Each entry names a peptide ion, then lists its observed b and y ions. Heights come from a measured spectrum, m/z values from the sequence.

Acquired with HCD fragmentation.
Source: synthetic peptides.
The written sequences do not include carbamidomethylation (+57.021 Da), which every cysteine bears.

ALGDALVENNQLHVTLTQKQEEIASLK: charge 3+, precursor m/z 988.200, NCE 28
147.1128 210 y(1)
185.1284 641 b(2)
242.1499 213 b(3)
260.1969 69 y(2)
347.2289 285 y(3)
357.1768 960 b(4)
418.2660 368 y(4)
428.2140 999 b(5)
523.2980 109 y(9)^2+
531.3501 137 y(5)
541.2980 532 b(6)
640.3665 221 b(7)
660.3926 144 y(6)
744.9171 124 y(13)^2+
789.4352 145 y(7)
862.9807 192 y(15)^2+
917.4938 228 y(8)
1045.5887 137 y(9)
1097.5950 277 y(19)^2+
1125.5535 118 b(11)
1211.6505 649 y(21)^2+
1268.1925 256 y(22)^2+
1274.6951 194 y(11)
1387.7792 142 y(12)
1488.8268 266 y(13)

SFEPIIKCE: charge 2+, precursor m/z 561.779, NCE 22
148.0604 22 y(1)
235.1077 499 b(2)
308.0911 61 y(2)
331.6807 16 y(5)^2+
364.1503 366 b(3)
380.2071 263 y(6)^2+
436.1860 200 y(3)
444.7284 110 y(7)^2+
461.2031 14 b(4)
488.2520 9 b(8)^2+
518.2626 8 y(8)^2+
549.2701 110 y(4)
574.2871 30 b(5)
662.3542 38 y(5)
687.3712 58 b(6)
759.4069 999 y(6)
815.4662 5 b(7)
888.4495 150 y(7)
975.4968 16 b(8)

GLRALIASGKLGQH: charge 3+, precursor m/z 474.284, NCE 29
156.0768 999 y(1)
171.1128 207 b(2)
227.6241 11 y(4)^2+
256.1712 110 b(5)^2+
284.1353 19 y(2)
291.6715 71 y(5)^2+
312.7132 55 b(6)^2+
320.1823 157 y(6)^2+
327.2139 47 b(3)
341.1568 252 y(3)
348.2318 34 b(7)^2+
363.6983 372 y(7)^2+
391.7478 18 b(8)^2+
398.2510 46 b(4)
399.2169 247 y(8)^2+
454.2408 424 y(4)
455.7589 32 y(9)^2+
511.3351 740 b(5)
540.8480 162 b(11)^2+
569.3588 63 b(12)^2+
624.4191 617 b(6)
633.3881 158 b(13)^2+
639.3573 290 y(6)
695.4563 395 b(7)
726.3893 501 y(7)
782.4883 165 b(8)
797.4265 293 y(8)
839.5098 194 b(9)
967.6047 33 b(10)